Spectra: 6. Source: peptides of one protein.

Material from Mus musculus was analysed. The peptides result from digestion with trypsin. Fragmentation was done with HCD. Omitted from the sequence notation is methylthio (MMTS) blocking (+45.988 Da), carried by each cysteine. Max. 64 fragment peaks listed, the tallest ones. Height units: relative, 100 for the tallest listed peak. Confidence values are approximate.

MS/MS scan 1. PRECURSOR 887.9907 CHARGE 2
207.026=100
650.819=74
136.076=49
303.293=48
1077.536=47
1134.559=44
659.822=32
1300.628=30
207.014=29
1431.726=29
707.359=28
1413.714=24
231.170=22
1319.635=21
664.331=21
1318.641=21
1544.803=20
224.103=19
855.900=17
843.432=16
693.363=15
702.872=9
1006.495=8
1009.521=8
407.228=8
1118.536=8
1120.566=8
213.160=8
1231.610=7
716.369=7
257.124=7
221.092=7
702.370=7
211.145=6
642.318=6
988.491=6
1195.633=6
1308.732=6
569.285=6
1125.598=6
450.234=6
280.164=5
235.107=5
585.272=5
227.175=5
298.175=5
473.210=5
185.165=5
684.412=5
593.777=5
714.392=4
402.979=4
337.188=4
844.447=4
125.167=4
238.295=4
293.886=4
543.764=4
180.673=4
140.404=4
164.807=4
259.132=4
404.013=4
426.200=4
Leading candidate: YGASLLHTYAGPSLLVL
Est. probability: 99%
Other contenders: nothing close
Peak identities: {"231.170": "y2+", "221.092": "b2+", "843.432": "b8+", "1006.495": "b9+", "1077.536": "b10+", "1134.559": "b11+", "1231.610": "b12+", "1318.641": "b13+", "659.822": "b13++", "1431.726": "b14+", "716.369": "b14++", "1544.803": "b15+", "213.160": "y2-H2O+", "988.491": "b9-H2O+", "1300.628": "b13-H2O+", "650.819": "b13-H2O++", "1413.714": "b14-H2O+", "707.359": "b14-H2O++", "227.175": "int. LL", "235.107": "int. YA", "280.164": "int. PSL-H2O", "298.175": "int. PSL", "473.210": "int. HTYA", "136.076": "imm(Y)", "1319.635": "b13+ 13C"}

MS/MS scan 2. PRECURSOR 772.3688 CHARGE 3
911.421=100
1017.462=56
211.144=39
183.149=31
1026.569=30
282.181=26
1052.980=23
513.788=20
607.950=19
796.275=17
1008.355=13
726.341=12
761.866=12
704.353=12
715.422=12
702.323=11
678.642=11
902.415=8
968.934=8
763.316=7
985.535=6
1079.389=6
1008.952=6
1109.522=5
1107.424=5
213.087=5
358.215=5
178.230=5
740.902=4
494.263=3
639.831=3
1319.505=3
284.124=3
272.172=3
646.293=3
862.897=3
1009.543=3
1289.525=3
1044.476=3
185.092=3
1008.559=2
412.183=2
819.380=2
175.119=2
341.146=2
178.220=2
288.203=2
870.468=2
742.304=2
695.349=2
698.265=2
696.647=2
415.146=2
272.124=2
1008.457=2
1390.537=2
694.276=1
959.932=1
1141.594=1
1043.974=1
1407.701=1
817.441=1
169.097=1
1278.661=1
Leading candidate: PLAPDPSDDEHDPVDSISRPR
Est. probability: 99%
Other contenders: nothing close
Peak identities: {"175.119": "y1+", "272.172": "y2+", "715.422": "y6+", "358.215": "y6++", "1026.569": "y9+", "513.788": "y9++", "1141.594": "y10+", "1278.661": "y11+", "639.831": "y11++", "1407.701": "y12+", "704.353": "y12++", "761.866": "y13++", "819.380": "y14++", "862.897": "y15++", "911.421": "y16++", "968.934": "y17++", "1017.462": "y18++", "678.642": "y18+++", "1052.980": "y19++", "702.323": "y19+++", "1109.522": "y20++", "211.144": "b2+", "282.181": "b3+", "494.263": "b5+", "1289.525": "b12+", "1008.559": "y9-H2O+", "1009.543": "y9-NH3+", "695.349": "y12-H2O++", "902.415": "y16-H2O++", "959.932": "y17-H2O++", "1008.457": "y18-H2O++", "1008.952": "y18-NH3++", "1043.974": "y19-H2O++", "1044.476": "y19-NH3++", "183.149": "a2+", "169.097": "int. AP", "185.092": "int. PS", "213.087": "int. PD", "284.124": "int. APD", "415.146": "int. DPSD"}

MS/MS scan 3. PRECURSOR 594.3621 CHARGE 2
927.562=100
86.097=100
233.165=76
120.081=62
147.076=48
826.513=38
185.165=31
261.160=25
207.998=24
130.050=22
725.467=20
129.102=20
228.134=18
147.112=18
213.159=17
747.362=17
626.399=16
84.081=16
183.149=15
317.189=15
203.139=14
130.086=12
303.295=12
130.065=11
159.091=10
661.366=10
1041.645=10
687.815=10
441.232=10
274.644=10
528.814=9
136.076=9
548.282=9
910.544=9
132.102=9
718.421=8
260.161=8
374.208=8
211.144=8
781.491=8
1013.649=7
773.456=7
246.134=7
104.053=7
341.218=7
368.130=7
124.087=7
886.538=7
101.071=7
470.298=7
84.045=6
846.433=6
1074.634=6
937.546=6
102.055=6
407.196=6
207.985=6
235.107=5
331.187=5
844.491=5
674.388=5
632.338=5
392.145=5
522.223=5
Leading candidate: LFTTVRPLIQ
Est. probability: 99%
Other contenders: nothing close
Peak identities: {"147.076": "y1+", "260.161": "y2+", "470.298": "y4+", "626.399": "y5+", "725.467": "y6+", "826.513": "y7+", "927.562": "y8+", "1074.634": "y9+", "261.160": "b2+", "718.421": "b6+", "1041.645": "b9+", "130.050": "y1-NH3+", "528.814": "y9-H2O++", "910.544": "b8-H2O+", "233.165": "a2+", "1013.649": "a9+", "183.149": "int. PL-CO", "211.144": "int. PL", "84.045": "imm(Q-NH3)", "86.097": "imm(L/I)", "101.071": "imm(Q)", "120.081": "imm(F)"}

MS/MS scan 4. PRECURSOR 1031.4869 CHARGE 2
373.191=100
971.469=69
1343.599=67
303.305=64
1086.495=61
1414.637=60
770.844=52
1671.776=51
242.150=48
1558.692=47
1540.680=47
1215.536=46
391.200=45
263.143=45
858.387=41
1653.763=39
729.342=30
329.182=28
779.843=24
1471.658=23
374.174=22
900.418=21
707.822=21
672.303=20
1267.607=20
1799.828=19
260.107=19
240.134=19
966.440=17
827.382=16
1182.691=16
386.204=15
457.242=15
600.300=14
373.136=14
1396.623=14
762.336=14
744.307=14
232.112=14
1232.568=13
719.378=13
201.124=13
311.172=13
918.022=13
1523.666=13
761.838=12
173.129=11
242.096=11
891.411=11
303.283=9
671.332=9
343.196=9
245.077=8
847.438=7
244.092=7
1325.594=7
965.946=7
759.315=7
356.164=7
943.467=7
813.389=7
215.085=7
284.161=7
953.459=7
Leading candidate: VKDQEEELDEQAGSIQML
Est. probability: 99%
Other contenders: nothing close
Peak identities: {"263.143": "y2+", "391.200": "y3+", "719.378": "y7+", "847.438": "y8+", "343.196": "b3+", "600.300": "b5+", "729.342": "b6+", "858.387": "b7+", "971.469": "b8+", "1086.495": "b9+", "1215.536": "b10+", "1343.599": "b11+", "672.303": "b11++", "1414.637": "b12+", "707.822": "b12++", "1471.658": "b13+", "1558.692": "b14+", "779.843": "b14++", "1671.776": "b15+", "1799.828": "b16+", "900.418": "b16++", "965.946": "b17++", "373.191": "y3-H2O+", "374.174": "y3-NH3+", "953.459": "b8-H2O+", "1325.594": "b11-H2O+", "1396.623": "b12-H2O+", "1540.680": "b14-H2O+", "770.844": "b14-H2O++", "1653.763": "b15-H2O+", "827.382": "b15-H2O++", "891.411": "b16-H2O++", "173.129": "int. SI-CO", "201.124": "int. SI", "232.112": "int. QM-CO", "242.150": "int. IQ", "244.092": "int. DQ", "245.077": "int. DE", "260.107": "int. QM", "311.172": "int. SIQ-H2O", "329.182": "int. SIQ", "373.136": "int. DQE", "386.204": "int. GSIQ"}

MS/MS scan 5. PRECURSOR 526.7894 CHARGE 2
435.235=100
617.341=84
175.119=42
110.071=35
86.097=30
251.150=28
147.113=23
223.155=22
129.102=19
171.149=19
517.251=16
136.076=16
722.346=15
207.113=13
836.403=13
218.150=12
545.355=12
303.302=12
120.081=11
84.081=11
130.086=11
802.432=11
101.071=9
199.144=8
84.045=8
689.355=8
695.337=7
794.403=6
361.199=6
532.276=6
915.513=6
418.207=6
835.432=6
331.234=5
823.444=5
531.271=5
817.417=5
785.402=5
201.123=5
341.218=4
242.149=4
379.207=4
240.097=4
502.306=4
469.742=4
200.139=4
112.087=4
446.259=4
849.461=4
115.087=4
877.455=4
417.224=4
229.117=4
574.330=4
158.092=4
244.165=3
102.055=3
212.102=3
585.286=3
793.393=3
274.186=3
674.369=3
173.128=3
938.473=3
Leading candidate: HLQIDDIAK
Est. probability: 99%
Other contenders: nothing close
Peak identities: {"147.113": "y1+", "218.150": "y2+", "331.234": "y3+", "446.259": "y4+", "674.369": "y6+", "802.432": "y7+", "915.513": "y8+", "251.150": "b2+", "379.207": "b3+", "722.346": "b6+", "835.432": "b7+", "129.102": "y1-H2O+", "130.086": "y1-NH3+", "200.139": "y2-H2O+", "201.123": "y2-NH3+", "785.402": "y7-NH3+", "361.199": "b3-H2O+", "817.417": "b7-H2O+", "223.155": "a2+", "84.045": "imm(Q-NH3)", "84.081": "imm(K-NH3)", "86.097": "imm(L/I)", "101.071": "imm(Q)", "110.071": "imm(H)"}

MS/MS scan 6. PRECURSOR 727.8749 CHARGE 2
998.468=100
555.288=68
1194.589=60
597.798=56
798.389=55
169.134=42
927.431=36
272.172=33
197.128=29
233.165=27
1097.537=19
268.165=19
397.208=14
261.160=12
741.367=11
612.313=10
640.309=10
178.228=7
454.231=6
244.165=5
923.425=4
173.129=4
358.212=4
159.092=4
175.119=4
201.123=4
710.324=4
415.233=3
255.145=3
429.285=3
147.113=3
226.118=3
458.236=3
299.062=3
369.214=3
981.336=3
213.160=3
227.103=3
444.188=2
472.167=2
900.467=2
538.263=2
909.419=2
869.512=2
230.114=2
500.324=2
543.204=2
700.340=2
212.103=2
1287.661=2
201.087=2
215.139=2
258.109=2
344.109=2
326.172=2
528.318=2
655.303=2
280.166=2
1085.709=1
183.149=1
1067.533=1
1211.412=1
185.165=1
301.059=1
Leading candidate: FLPVAEGWPGEPR
Est. probability: 99%
Other contenders: nothing close
Peak identities: {"175.119": "y1+", "272.172": "y2+", "458.236": "y4+", "555.288": "y5+", "741.367": "y6+", "798.389": "y7+", "927.431": "y8+", "998.468": "y9+", "1097.537": "y10+", "1194.589": "y11+", "597.798": "y11++", "261.160": "b2+", "358.212": "b3+", "528.318": "b5+", "900.467": "b8+", "255.145": "y2-NH3+", "538.263": "y5-NH3+", "909.419": "y8-H2O+", "233.165": "a2+", "500.324": "a5+", "169.134": "int. PV-CO", "197.128": "int. PV", "201.087": "int. AE", "227.103": "int. EP", "258.109": "int. AEG", "268.165": "int. PVA", "397.208": "int. PVAE", "444.188": "int. AEGW", "454.231": "int. PVAEG", "640.309": "int. PVAEGW", "159.092": "imm(W)"}

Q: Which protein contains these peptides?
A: Unconventional myosin-XVIIIa (Myo18a, Q9JMH9).